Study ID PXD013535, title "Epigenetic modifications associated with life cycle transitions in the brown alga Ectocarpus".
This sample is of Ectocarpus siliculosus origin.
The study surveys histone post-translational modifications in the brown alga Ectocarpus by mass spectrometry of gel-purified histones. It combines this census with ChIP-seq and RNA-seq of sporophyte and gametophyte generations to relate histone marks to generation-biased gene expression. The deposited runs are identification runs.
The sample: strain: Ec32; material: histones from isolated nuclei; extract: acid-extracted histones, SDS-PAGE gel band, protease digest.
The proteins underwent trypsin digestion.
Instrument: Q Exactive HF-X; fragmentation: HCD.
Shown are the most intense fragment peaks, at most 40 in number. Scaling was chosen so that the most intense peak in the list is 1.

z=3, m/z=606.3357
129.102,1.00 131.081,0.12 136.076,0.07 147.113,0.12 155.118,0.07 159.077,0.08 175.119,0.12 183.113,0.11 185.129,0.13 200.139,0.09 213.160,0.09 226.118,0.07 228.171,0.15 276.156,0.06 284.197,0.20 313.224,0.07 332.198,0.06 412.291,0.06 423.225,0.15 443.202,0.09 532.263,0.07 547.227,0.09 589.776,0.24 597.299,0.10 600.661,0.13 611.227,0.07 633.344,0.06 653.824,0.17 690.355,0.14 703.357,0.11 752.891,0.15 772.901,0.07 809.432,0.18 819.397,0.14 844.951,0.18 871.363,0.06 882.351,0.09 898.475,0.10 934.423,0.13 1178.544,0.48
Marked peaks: {"147.113": "y1 +K", "690.355": "y6", "819.397": "y7 +E", "934.423": "y8 +D", "1178.544": "y10 +PF", "589.776": "y10 2+", "653.824": "y11 2+ +K", "703.357": "y12 2+ +V", "752.891": "y13 2+ +V", "809.432": "y14 2+ +I", "844.951": "y15 2+ +A", "200.139": "b2 +KA", "313.224": "b3 +I", "412.291": "b4 +V", "129.102": "y1-H2O", "183.113": "b2-NH3", "600.661": "precursor-NH3 3+", "185.129": "AI internal", "213.160": "IV internal", "228.171": "VK internal", "284.197": "AIV internal"}
Likeliest peptide: KAIVVKPFDEGSENRK [near certain, 99%]
Theoretical neutral mass: 1815.9843 Da
Precursor error: +0.5 ppm
Share of listed intensity explained: 71%
Bond coverage: 10 of 15
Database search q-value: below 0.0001
Organism: Ectocarpus siliculosus
Stretches of unproven order: P7-F8, G11-R15